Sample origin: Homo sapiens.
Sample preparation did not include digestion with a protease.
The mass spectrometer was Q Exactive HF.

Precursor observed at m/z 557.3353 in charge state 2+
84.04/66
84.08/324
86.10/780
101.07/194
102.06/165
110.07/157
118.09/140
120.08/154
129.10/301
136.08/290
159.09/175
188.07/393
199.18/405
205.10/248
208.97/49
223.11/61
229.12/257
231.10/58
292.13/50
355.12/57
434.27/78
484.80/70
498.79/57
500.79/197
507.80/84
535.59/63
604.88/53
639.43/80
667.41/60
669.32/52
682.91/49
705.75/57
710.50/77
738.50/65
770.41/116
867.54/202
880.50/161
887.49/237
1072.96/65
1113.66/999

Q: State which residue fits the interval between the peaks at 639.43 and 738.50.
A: Taking the difference yields 99.07, in agreement with valine (V), residue mass 99.07.

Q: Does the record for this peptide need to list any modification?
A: No, there is none to report.

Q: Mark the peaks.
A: 1113.66 precursor, 86.10 immonium L/I, 199.18 a2, 84.08 immonium K-NH3, 229.12 y2-H2O, 887.49 y7, 867.54 b7, 500.79 y8²⁺, 101.07 immonium Q, 102.06 immonium E, 118.09 y1, 639.43 b5, 434.27 b7²⁺, 710.50 a6, 84.04 immonium E-H2O, 738.50 b6, 498.79 b8²⁺

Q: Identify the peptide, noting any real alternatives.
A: LLQRKVEEV
Match confidence: 99%